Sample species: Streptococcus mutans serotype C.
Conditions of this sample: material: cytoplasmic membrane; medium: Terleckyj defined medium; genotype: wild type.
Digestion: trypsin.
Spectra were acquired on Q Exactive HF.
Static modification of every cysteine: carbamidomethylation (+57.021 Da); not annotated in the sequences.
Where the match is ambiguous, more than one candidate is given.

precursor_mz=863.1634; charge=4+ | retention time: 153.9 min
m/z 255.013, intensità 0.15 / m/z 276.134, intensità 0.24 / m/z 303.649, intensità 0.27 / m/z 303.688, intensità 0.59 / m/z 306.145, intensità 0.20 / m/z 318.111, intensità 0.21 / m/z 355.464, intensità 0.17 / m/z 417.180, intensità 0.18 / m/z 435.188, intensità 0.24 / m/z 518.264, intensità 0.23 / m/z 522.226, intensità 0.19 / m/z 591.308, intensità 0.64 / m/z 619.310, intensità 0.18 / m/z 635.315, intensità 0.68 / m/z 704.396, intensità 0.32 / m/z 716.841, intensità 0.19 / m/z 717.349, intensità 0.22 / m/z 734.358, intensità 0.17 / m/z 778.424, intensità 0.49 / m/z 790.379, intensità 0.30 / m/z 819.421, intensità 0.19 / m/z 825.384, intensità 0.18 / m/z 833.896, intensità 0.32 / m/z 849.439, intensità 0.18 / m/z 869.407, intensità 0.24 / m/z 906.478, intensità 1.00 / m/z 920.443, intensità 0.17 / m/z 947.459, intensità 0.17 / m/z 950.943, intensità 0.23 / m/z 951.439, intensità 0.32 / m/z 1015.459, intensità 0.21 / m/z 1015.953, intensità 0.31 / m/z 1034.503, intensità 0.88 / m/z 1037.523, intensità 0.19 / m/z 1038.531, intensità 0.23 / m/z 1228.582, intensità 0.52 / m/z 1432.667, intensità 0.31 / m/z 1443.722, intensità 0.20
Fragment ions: [(276.134, "int. FQ"), (306.145, "b(3)"), (417.180, "b(4)-H2O"), (435.188, "b(4)"), (591.308, "y(5)"), (619.310, "b(6)"), (704.396, "y(6)"), (716.841, "y(13)++"), (717.349, "y(13)++ M+1"), (790.379, "y(14)++"), (819.421, "y(7)"), (825.384, "y(15)-NH3++"), (833.896, "y(15)++"), (869.407, "y(16)++"), (950.943, "y(17)++"), (951.439, "y(17)++ M+1"), (1015.459, "y(18)++"), (1015.953, "y(18)++ M+1"), (1034.503, "y(9)"), (1228.582, "y(11)"), (1432.667, "y(13)")]
Matches:
1. SFAEIADVAQIFQEYASFGFGHSQDISESLR, probability 90%
Modifications: none
Precursor error: +1.0 ppm
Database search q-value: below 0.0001
Organism: Streptococcus mutans
Order taken from the database: S1-A3, I5-A6, D7-Q13, G19-F20, G21-H22, S23-Q24, S27-R31